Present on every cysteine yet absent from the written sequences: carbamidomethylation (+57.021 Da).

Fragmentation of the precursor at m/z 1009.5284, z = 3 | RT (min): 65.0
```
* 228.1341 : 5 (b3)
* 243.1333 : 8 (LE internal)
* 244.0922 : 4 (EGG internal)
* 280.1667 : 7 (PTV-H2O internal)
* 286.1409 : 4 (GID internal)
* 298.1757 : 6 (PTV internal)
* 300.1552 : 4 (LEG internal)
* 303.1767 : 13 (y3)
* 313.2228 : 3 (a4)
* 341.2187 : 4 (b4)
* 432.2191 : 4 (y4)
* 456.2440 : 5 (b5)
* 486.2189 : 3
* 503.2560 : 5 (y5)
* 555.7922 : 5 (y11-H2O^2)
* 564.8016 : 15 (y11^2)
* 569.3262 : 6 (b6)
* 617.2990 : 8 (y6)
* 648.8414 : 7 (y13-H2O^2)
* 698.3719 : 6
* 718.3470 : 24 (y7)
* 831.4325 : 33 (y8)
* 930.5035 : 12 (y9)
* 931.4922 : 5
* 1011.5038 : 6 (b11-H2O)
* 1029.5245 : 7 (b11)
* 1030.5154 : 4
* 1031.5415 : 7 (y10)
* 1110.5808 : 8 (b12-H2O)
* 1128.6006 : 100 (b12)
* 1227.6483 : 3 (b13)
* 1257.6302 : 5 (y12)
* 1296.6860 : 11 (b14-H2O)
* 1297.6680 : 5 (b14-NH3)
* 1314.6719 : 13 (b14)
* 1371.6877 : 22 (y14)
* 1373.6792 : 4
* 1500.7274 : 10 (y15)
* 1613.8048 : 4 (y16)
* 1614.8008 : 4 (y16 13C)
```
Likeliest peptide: AVGIDLGTTNSVVSVLEGGEPTVITNAEGAR
Confidence: 0.99
Could also be: -
Calculated mass: 3025.5568 Da
Share of listed intensity explained: 95%
Taxon: Streptomyces peucetius
Measured neutral mass: 3025.563 Da
Stretches of unproven order: A1-G3, G7-S11, G29-R31

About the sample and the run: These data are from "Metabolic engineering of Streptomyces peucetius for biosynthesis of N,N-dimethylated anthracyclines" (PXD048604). The material is from Streptomyces peucetius subsp. caesius. Proteins were cut into peptides with trypsin. How were the spectra acquired? On Q Exactive HF, using HCD.